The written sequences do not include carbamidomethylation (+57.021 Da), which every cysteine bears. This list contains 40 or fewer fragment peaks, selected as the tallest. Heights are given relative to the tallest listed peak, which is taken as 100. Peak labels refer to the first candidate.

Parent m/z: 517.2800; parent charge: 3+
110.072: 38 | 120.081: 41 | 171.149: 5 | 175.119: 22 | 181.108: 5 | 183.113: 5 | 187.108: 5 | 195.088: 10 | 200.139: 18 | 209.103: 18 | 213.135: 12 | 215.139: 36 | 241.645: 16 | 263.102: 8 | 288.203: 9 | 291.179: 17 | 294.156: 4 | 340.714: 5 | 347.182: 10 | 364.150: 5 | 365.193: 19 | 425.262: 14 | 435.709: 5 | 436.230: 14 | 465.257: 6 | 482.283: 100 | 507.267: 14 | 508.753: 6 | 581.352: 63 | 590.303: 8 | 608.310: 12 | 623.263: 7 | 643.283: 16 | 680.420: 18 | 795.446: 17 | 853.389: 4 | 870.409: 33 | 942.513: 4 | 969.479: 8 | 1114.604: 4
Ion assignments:
mz,ion
175.119,y1 +R
288.203,y2 +L
425.262,y3 +H
213.135,y3^2
482.283,y4 +G
241.645,y4^2
581.352,y5 +V
291.179,y5^2
680.420,y6 +V
340.714,y6^2
795.446,y7 +D
942.513,y8 +F
1114.604,y10 +AT
365.193,b3 +NLH
436.230,b4 +A
507.267,b5 +A
608.310,b6 +T
870.409,b8 +FD
435.709,b8^2
969.479,b9 +V
465.257,y4-NH3
347.182,b3-H2O
590.303,b6-H2O
853.389,b8-NH3
200.139,a2
181.108,int. HA-CO
195.088,int. GH
209.103,int. HA
263.102,int. FD
294.156,int. VGH
364.150,int. TFD
110.072,immonium H
120.081,immonium F
Sequence: NLHAATFDVVGHLR
Est. probability: 0.99
Modifications: none; Chemical formula: C69H108N22O19; Mass error: +1.3 ppm; Intensity explained: 88%; Protein: Lipoprotein (MXAN_2660, Q1D8Z4); Residues whose order the peaks leave open: N1-H3

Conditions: Species sampled: Myxococcus xanthus DK 1622. Experimental condition: strain: DK1622 derivative. Digested with trypsin. The instrument was Q Exactive.